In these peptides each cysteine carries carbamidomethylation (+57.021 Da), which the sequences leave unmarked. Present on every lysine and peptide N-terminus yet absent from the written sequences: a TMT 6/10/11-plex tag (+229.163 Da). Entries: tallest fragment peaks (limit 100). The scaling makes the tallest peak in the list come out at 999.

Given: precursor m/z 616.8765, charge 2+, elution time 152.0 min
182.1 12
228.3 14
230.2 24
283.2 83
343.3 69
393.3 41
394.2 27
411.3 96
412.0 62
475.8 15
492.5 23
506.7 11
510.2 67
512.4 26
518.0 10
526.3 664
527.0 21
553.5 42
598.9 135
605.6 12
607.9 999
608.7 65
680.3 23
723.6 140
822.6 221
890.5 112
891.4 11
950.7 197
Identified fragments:
182.1  y1+
283.2  y2+
343.3  b1+
393.3  y3-H2O+
411.3  y3+
510.2  y4+
553.5  b3+
607.9  p-H2O++
680.3  y6+
723.6  b5+
822.6  b6+
890.5  y8+
891.4  y8+ isotope
950.7  b7+
Ranked matches:
#1 LPLGLVQTY, probability 0.99
Modifications: only the fixed ones
Error: +0.4 ppm
Bond coverage: 6 of 8
Species: Paratrimastix pyriformis
Residues the ladder does not order: P2-L3, G4-L5

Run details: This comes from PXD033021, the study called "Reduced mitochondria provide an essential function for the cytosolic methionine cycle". The sample comes from Paratrimastix pyriformis. The sample: material: cells; tmt channels: differential centrifugation subcellular fractions (LOPIT). Digestion was done with trypsin. Spectra from Orbitrap Fusion, fragmentation method CID. Low-resolution MS/MS; allow 0.5 m/z on fragment masses.